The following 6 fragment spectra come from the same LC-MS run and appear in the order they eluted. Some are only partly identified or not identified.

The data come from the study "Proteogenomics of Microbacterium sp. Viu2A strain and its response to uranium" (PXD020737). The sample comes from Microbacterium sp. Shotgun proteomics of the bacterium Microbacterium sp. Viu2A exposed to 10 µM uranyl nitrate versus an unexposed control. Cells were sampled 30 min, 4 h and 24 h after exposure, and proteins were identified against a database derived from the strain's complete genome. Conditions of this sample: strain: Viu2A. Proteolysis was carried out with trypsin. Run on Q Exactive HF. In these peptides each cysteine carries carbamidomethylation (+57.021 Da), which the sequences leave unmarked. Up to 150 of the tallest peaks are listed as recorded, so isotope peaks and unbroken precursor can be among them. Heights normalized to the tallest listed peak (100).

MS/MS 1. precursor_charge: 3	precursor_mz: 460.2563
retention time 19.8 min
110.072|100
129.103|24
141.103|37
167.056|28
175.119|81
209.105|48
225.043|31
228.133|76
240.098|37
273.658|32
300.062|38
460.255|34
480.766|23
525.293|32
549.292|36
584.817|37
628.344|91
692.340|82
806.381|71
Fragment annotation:
m/z 175.119: y1 +R
m/z 273.658: y5++
m/z 480.766: y9++
m/z 549.292: y10++ +H
m/z 584.817: y11++ +A
m/z 460.255: p+++
m/z 110.072: imm. H
Match: LPAHATIETGGRR [0.90]
Formula: C58H99N21O18
Explained intensity: 37%
Cleavages seen: 5 of 12
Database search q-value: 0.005
Measured neutral mass: 1377.747 Da
Order taken from the database: L1-P2, A5-E8, T9-R12

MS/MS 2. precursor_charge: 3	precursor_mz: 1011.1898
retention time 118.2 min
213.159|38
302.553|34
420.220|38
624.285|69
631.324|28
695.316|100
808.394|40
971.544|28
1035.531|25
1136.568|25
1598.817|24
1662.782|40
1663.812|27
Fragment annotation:
m/z 420.220: y4
m/z 624.285: y6 +GM[Oxidation]
m/z 695.316: y7 +A
m/z 808.394: y8 +L
m/z 1035.531: y10 +NL
m/z 1136.568: y11 +T
m/z 1662.782: y15
m/z 213.159: b2 +IV
Match: IVVTGIGATSAIGGTAPENWTNLLAGM[Oxidation]SGTR [0.90]
Formula: C130H215N37O44S
Explained intensity: 73%
Cleavages seen: 8 of 30
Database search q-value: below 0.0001
Measured neutral mass: 3030.548 Da
Order taken from the database: I1-V2, V3-A16, P17-W20, N22-L23, G26-M27, S28-R31

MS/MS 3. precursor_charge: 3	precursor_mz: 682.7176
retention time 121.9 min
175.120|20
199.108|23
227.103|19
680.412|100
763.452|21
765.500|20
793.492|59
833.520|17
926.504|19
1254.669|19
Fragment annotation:
m/z 175.120: y1 +R
m/z 763.452: y6
m/z 926.504: y7 +Y
m/z 680.412: b6
m/z 793.492: b7 +L
m/z 765.500: a7
m/z 199.108: internal PT
m/z 227.103: internal PE
Match: RLALPELPTEYFIQSLR [0.90]
Formula: C95H152N24O26
Explained intensity: 88%
Cleavages seen: 5 of 16
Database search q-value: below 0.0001
Measured neutral mass: 2045.131 Da
Order taken from the database: R1-E6, P8-E10, F12-L16

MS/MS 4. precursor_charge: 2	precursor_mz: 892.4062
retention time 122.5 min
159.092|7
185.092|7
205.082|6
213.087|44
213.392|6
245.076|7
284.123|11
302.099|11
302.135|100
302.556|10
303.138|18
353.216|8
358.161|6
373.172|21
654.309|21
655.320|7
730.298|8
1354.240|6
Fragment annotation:
m/z 205.082: y2 +DA
m/z 302.135: y3 +P
m/z 373.172: y4 +A
m/z 302.099: b3 +ADD
m/z 730.298: b6 +ELW
m/z 284.123: y3-H2O
m/z 185.092: internal DP-CO
m/z 213.087: internal DP
m/z 245.076: internal DE
m/z 353.216: internal PLAA
m/z 358.161: internal DEL
m/z 159.092: imm. W
m/z 303.138: y3 isotope
Match: ADDELWVADDPLAAPDA [0.90]
Formula: C78H114N18O30
Explained intensity: 83%
Cleavages seen: 5 of 16
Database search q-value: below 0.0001
Measured neutral mass: 1782.798 Da
Order taken from the database: A1-D3, E4-W6, V7-A13, D16-A17

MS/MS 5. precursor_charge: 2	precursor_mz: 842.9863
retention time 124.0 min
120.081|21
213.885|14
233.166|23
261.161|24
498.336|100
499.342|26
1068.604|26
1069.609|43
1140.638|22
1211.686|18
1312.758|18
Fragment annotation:
m/z 498.336: y4
m/z 1068.604: y10
m/z 261.161: b2 +IF
m/z 233.166: a2
m/z 120.081: imm. F
m/z 499.342: y4 isotope
Match: IFLTAAGDGLLDPILR [0.60]
Measured neutral mass: 1683.958 Da

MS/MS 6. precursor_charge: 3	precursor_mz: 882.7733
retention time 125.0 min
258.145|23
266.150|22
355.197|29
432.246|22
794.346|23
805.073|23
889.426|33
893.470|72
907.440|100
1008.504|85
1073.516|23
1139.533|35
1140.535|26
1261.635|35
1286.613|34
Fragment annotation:
m/z 432.246: y4
m/z 893.470: y8
m/z 1008.504: y9 +D
m/z 1139.533: y10 +M
m/z 1286.613: y11 +F
m/z 258.145: b3 +VGT
m/z 794.346: b8
m/z 907.440: b9 +I
m/z 1261.635: b13
m/z 889.426: b9-H2O
m/z 1073.516: b11-H2O
m/z 355.197: internal PSVA
m/z 1140.535: y10 isotope
Match: VGTFGGM[Oxidation]QIPSVAVFMDGYQLGVEK [0.90]
Formula: C119H184N28O36S2
Explained intensity: 92%
Cleavages seen: 9 of 24
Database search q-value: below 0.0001
Measured neutral mass: 2645.298 Da
Order taken from the database: V1-T3, F4-Q8, P10-A13, G18-L21, G22-K25